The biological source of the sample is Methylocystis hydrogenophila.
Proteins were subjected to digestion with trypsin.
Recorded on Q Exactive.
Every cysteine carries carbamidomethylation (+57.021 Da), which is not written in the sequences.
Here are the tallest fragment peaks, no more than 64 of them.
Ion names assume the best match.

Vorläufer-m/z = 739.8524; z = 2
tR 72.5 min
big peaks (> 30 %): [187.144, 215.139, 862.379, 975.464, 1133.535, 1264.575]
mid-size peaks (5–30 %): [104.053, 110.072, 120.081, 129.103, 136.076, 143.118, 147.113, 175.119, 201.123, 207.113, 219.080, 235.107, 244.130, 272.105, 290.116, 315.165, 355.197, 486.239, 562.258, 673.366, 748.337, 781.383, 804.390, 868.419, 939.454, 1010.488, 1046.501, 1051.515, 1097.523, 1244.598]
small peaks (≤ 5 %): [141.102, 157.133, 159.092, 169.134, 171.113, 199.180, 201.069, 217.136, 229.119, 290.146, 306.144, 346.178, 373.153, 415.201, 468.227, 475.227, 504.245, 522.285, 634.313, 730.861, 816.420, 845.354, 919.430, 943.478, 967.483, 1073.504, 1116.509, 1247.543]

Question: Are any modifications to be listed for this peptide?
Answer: No modification to report.

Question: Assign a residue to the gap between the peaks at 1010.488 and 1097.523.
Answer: Gap 87.035: serine (S), residue mass 87.032.

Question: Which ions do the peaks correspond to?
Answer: 120.08 is imm. F; 175.12 is y1; 207.11 is a2; 235.11 is b2; 634.31 is y5; 781.38 is y6; 868.42 is y7; 939.45 is y8; 1010.49 is y9; 1097.52 is y10; 1244.60 is y11

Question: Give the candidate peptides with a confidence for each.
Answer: SFFSAASFQETTR
Reliability: strong
Lower-ranked matches: nothing close

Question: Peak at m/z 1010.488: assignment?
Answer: It is y9 at m/z 1010.488: the last 9 residues (AASFQETTR), charge 1+.